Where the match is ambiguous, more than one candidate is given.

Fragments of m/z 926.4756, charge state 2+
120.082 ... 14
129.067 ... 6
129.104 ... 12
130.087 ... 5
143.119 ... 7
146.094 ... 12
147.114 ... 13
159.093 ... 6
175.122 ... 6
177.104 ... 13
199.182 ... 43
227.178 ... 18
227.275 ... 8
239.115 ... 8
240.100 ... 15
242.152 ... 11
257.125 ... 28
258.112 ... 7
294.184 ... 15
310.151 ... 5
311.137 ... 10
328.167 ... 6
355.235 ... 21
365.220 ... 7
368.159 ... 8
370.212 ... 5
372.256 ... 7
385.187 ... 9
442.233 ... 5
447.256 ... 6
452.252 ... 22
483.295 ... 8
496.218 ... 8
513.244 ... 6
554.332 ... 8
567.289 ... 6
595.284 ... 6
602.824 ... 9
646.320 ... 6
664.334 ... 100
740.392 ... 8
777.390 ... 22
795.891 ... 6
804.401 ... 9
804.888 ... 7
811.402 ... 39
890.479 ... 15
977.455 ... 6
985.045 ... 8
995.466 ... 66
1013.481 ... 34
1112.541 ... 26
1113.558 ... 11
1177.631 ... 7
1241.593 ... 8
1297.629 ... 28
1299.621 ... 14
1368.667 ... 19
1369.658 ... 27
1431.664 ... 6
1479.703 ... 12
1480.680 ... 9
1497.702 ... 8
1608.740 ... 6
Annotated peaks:
120.082 immonium F
129.104 y1-H2O
130.087 y1-NH3
147.114 y1
159.093 immonium W
199.182 a2
227.178 b2
257.125 internal QAG
258.112 internal AGQ[Deamidated]
355.235 b3
370.212 internal IQQ
385.187 internal QQAG
483.295 b4
554.332 b5
740.392 b7
804.888 y14-NH3(2+)
995.466 y8-H2O
1013.481 y8
1112.541 y9
1241.593 y10
1369.658 y12
1479.703 y13-H2O
1480.680 y13-NH3
1497.702 y13
1608.740 y14-NH3
Hits:
1. IIQQAGQ[Deamidated]VWFPDSAYK	probable, 95%
Modifications: deamidation on Q7; Calculated monoisotopic mass: 1850.9203 Da; Mass error: +8.8 ppm; Share of listed intensity explained: 45%; Backbone bonds with an ion: 8 of 15; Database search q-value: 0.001; Source protein: Acetyl-CoA carboxylase 2 (ACACB, O00763); Location: 2121-2136; Protein's organism: Homo sapiens; Precursor neutral mass: 1850.937 Da; Order taken from the database: W9-Y15

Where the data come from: Origin (species): Homo sapiens. Sample conditions: material: RNA pull-down eluate; treatment: bait: biotinylated antisense HILPS RNA (control). The peptides result from digestion with trypsin. Spectra from Q Exactive, fragmentation method HCD.